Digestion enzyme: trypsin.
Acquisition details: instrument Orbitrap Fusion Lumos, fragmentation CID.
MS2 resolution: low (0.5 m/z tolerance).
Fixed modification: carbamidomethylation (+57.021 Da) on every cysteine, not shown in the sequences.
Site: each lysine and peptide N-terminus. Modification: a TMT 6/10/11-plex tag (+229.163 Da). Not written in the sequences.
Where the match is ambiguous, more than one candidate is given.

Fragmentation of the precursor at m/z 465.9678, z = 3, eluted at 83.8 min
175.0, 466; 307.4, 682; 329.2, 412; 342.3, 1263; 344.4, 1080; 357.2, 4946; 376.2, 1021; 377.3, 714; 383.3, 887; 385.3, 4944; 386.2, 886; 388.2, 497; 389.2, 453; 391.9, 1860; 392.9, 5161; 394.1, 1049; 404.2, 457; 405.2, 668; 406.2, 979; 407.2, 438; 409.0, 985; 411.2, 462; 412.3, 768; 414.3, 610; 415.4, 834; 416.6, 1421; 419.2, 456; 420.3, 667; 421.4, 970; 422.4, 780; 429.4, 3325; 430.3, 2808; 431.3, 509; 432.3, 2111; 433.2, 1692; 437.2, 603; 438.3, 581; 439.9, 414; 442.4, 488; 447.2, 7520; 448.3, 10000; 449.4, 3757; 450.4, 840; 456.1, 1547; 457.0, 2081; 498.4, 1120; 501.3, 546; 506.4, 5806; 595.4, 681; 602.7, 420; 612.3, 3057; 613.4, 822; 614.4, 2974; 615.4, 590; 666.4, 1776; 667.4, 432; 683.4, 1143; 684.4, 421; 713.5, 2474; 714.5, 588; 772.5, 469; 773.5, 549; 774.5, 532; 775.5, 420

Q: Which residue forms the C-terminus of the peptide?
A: Arginine [R].

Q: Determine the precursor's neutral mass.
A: The neutral mass is 1394.882 Da, from (m/z − 1.00728) × 3.

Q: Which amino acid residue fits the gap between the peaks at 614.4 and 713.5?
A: The two peaks differ by 99.1; this matches valine (V), residue mass 99.1.

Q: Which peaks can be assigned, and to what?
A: 329.2 [b1], 342.3 [y6(2+)], 357.2 [b5(2+)], 385.3 [y3], 386.2 [y3 M+1], 391.9 [y7(2+)], 392.9 [b6(2+)], 412.3 [b2-H2O], 448.3 [y8(2+)], 498.4 [y4], 501.3 [b3], 506.4 [b8(2+)], 595.4 [y5-NH3], 612.3 [y5], 613.4 [y5 M+1], 614.4 [b4], 615.4 [b4 M+1], 666.4 [y6-NH3], 667.4 [y6-NH3 M+1], 683.4 [y6], 684.4 [y6 M+1], 713.5 [b5], 714.5 [b5 M+1]

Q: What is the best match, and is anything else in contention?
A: {"VTALVANLPIR": "99%"}